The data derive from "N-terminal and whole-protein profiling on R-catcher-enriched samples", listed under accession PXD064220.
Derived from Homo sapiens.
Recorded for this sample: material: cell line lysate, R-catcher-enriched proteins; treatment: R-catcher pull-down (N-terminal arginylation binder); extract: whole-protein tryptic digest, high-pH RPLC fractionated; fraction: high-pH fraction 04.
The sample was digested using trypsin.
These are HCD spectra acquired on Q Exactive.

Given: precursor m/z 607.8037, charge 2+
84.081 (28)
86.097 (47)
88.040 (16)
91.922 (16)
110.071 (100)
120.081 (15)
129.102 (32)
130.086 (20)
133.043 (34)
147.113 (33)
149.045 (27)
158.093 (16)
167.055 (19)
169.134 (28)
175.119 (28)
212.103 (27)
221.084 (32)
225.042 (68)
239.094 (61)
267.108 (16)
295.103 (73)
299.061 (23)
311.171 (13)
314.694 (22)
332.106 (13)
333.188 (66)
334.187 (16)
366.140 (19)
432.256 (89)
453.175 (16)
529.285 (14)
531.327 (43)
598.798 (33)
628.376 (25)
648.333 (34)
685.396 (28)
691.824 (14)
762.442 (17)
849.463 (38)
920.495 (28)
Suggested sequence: (+27.99)-EHASSLASSGLK, 0.40
Neutral mass: 1213.593 Da
Peak identities: 147.113 y1 | 762.442 y8 | 849.463 y9 | 920.495 y10 | 529.285 y11 2+ | 295.103 b2 | 366.140 b3 | 453.175 b4 | 129.102 y1-H2O | 130.086 y1-NH3 | 267.108 a2 | 598.798 prec-H2O 2+ | 84.081 imm. K-NH3 | 86.097 imm. L/I | 110.071 imm. H